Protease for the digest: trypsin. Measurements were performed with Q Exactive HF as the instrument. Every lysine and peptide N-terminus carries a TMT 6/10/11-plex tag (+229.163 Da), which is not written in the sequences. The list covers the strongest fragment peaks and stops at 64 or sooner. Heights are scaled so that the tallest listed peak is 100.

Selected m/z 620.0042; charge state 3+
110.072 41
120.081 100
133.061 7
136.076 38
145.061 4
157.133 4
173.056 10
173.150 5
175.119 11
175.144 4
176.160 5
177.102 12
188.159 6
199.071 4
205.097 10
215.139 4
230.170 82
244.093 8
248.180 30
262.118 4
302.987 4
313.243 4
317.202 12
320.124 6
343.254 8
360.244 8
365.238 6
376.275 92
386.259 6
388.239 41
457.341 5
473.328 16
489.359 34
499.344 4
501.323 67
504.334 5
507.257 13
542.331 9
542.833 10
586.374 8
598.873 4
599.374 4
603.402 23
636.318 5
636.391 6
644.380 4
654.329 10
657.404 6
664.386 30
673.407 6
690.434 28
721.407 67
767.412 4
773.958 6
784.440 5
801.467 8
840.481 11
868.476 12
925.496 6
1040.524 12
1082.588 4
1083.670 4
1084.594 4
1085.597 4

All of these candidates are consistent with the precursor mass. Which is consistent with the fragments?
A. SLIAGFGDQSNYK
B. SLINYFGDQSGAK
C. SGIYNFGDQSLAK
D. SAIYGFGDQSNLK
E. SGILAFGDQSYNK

Best fit: D
Count the b and y ions that match: 4 for A, 4 for B, 2 for C, 12 for D and 4 for E.

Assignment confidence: 99%
Ion assignments: y1 = 376.275, y2 = 489.359, y3 = 603.402, y4 = 690.434, b1 = 317.202, b2 = 388.239, b3 = 501.323, b4 = 664.386, b5 = 721.407, b6 = 868.476, b7 = 925.496, b8 = 1040.524, y3-NH3 = 586.374, y4-NH3 = 673.407, y5-NH3 = 801.467, a2 = 360.244, a3 = 473.328, a4 = 636.391, a6 = 840.481, int. GD-CO = 145.061, int. GD = 173.056, int. GF-CO = 177.102, int. GF = 205.097, int. DQ = 244.093, int. GFG = 262.118, int. FGD = 320.124, Imm-F = 120.081, Imm-Y = 136.076, whole tag = 230.170